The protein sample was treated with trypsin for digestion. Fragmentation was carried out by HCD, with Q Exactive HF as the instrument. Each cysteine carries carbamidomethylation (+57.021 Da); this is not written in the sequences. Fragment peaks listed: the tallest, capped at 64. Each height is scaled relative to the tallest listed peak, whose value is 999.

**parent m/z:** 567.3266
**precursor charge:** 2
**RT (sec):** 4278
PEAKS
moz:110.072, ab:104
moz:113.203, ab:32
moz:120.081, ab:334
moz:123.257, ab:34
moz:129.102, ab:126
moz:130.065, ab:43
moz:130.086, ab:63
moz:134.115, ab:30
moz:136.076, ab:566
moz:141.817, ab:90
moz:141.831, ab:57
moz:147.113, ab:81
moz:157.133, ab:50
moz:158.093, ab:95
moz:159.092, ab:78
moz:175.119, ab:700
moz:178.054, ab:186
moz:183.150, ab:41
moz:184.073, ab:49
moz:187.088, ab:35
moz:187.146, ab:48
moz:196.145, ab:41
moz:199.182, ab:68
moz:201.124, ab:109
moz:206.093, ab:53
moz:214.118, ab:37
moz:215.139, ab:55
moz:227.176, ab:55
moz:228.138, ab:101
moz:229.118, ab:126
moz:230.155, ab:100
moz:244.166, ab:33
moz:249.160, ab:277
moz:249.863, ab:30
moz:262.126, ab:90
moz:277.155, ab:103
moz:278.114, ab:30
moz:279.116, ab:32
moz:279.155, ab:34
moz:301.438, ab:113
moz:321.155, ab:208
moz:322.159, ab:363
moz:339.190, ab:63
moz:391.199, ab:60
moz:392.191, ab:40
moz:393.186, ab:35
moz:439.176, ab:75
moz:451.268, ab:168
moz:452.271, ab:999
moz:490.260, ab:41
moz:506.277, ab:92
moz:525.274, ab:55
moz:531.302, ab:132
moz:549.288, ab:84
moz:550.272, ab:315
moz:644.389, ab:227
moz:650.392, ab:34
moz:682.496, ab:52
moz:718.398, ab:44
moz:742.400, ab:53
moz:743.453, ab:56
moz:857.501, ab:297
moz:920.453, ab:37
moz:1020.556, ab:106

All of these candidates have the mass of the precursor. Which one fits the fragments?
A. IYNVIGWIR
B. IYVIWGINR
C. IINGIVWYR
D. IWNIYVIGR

Answer A: IYNVIGWIR. b and y ions with a match: 9 for A, 4 for B, 3 for C and 2 for D.

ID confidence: firm, 99%
Peak annotations: imm Y = 136.076, y1-NH3 = 158.093, imm W = 159.092, y1 = 175.119, a2 = 249.160, b2 = 277.155, b3 = 391.199, b4 = 490.260, y4 = 531.302, y5 = 644.389, y6 = 743.453, y7 = 857.501, y8 = 1020.556